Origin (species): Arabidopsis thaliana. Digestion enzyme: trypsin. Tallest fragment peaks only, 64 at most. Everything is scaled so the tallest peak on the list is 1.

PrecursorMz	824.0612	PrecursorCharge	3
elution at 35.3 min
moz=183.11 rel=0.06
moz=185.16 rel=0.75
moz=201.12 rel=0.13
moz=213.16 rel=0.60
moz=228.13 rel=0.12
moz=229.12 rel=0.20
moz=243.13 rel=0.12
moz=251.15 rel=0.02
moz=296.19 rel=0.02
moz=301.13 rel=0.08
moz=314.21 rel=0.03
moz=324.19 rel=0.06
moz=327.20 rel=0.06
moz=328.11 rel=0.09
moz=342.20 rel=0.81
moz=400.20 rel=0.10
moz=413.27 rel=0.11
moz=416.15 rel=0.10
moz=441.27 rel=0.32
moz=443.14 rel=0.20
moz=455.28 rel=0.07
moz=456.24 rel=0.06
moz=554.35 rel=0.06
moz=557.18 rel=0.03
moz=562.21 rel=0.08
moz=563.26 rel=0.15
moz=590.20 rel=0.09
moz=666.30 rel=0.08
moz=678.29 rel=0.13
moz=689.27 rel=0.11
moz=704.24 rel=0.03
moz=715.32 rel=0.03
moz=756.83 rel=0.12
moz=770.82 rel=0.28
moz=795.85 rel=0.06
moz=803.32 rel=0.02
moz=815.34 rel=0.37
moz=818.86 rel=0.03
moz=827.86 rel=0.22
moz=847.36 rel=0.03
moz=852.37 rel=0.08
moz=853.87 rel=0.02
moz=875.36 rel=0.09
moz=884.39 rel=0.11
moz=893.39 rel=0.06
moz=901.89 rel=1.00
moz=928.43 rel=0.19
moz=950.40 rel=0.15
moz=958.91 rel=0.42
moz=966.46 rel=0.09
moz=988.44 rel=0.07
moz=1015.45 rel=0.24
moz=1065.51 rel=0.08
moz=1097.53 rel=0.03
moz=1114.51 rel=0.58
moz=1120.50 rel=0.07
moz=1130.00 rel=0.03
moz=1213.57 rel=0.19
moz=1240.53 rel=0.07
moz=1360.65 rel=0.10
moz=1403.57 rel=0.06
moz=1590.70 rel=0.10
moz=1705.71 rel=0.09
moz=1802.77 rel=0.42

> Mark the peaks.
y(3) +HLM: 400.20
y(4) +Y: 563.26
y(5) +D: 678.29
y(6) +H: 815.34
y(7) +I: 928.43
y(8) +W: 1114.51
y(9) +V: 1213.57
y(10) +F: 1360.65
y(12) +DD: 1590.70
y(12)²⁺: 795.85
y(13) +D: 1705.71
y(14) +P: 1802.77
y(14)²⁺: 901.89
y(15)²⁺ +N: 958.91
y(16)²⁺ +I: 1015.45
b(2) +VI: 213.16
b(3) +E: 342.20
b(4) +V: 441.27
b(5) +I: 554.35
y(15)-NH3²⁺: 950.40
y(18)-H2O²⁺: 1120.50
b(3)-H2O: 324.19
a(2): 185.16
a(3): 314.21
a(4): 413.27
int EV-CO: 201.12
int IN: 228.13
int EV: 229.12
int IE: 243.13
int IH: 251.15
int YH: 301.13
int VIN: 327.20
int PDD: 328.11
int HDY: 416.15
int PDDD: 443.14
int IEVI: 455.28
int EVIN: 456.24
int PDDDF: 590.20
int PDDDFV: 689.27

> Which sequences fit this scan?
VIEVINPDDDFVWIHDYHLM
Confidence: near certain, 99%

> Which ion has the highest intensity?
Peak at m/z 901.89, assigned y(14)²⁺: the last 14 residues (PDDDFVWIHDYHLM), charge 2+.